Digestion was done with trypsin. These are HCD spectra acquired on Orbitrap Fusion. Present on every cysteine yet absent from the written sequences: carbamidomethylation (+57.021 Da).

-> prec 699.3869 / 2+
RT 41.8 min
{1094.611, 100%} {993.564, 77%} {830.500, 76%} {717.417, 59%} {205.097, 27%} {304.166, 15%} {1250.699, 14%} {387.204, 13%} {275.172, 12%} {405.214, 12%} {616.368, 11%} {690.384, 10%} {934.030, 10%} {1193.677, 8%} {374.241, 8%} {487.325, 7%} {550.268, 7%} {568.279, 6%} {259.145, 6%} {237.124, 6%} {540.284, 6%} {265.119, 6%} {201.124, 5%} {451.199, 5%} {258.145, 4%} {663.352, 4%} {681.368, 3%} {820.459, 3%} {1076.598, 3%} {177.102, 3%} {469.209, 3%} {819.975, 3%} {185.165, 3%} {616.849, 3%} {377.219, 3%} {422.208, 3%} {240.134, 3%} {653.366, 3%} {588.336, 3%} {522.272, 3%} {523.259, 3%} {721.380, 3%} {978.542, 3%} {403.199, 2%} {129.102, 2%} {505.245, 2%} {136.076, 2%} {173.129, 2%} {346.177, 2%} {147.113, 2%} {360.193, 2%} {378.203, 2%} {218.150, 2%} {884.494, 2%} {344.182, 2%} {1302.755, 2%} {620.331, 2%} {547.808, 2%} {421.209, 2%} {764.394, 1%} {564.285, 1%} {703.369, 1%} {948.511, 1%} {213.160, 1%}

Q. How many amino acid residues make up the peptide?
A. 13 amino acid residues.

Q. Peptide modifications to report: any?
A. Modifications to report: none.

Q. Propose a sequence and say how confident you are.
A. FGVTYITELVGAK - confident

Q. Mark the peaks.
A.
1094.61: y10
993.56: y9
830.50: y8
717.42: y7
205.10: b2
304.17: b3
1250.70: y12
387.20: b4-H2O
275.17: y3
405.21: b4
616.37: y6
690.38: precursor-H2O++
1193.68: y11
374.24: y4
487.33: y5
550.27: b5-H2O
568.28: b5
237.12: int TY-CO
540.28: a5
265.12: int TY
201.12: y2-NH3
258.15: y3-NH3
663.35: b6-H2O
681.37: b6
1076.60: y10-H2O
177.10: a2
185.17: int LV-CO
616.85: y12-H2O++
377.22: a4
653.37: a6
588.34: y11-H2O++
129.10: y1-H2O
136.08: imm Y
147.11: y1
360.19: int TYI-H2O
378.20: int TYI
218.15: y2
344.18: int ITE
547.81: y10++
421.21: int GVTY
764.39: b7-H2O
213.16: int LV